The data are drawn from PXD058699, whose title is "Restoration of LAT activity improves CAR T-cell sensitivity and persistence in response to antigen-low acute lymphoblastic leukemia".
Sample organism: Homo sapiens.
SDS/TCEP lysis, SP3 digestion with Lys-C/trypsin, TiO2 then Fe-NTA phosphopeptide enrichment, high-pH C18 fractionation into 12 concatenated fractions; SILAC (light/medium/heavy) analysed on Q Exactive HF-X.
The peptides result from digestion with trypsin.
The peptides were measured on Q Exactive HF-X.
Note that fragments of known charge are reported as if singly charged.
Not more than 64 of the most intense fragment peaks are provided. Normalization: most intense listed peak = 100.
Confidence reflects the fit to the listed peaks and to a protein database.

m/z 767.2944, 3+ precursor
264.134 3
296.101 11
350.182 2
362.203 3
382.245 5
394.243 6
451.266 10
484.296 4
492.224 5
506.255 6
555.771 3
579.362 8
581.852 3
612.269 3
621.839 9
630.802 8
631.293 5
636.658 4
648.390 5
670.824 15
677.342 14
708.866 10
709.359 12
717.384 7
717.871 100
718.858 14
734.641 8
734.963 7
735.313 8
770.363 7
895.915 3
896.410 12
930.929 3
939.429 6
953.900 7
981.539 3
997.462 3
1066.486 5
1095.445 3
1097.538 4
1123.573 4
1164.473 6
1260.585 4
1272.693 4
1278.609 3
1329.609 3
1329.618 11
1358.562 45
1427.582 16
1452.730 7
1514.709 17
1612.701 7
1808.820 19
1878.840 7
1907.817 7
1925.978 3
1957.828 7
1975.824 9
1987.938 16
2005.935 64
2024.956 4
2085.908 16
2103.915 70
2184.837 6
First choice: KS(ph)PVGKS(ph)PPS(ph)TGS(ph)TYGSSQK - more likely than not or KS(ph)PVGKS(ph)PPS(ph)T(ph)GSTYGSSQK - less likely or KS(ph)PVGKS(ph)PPS(ph)TGST(ph)YGSSQK - less likely
These differ only in where the modification sits.
Species: Homo sapiens
Labelled peaks (first sequence): {"362.203": "y3", "506.255": "y5", "770.363": "y7", "1095.445": "y10", "296.101": "b2", "492.224": "b4", "677.342": "b6", "896.410": "y9-H3PO4", "997.462": "y10-H3PO4", "1164.473": "y11-H3PO4", "1358.562": "y13-H3PO4", "953.900": "y18-H3PO4^2+", "394.243": "b4-H3PO4", "451.266": "b5-H3PO4", "579.362": "b6-H3PO4", "734.641": "p-H3PO4^3+", "382.245": "int(PVGK)"}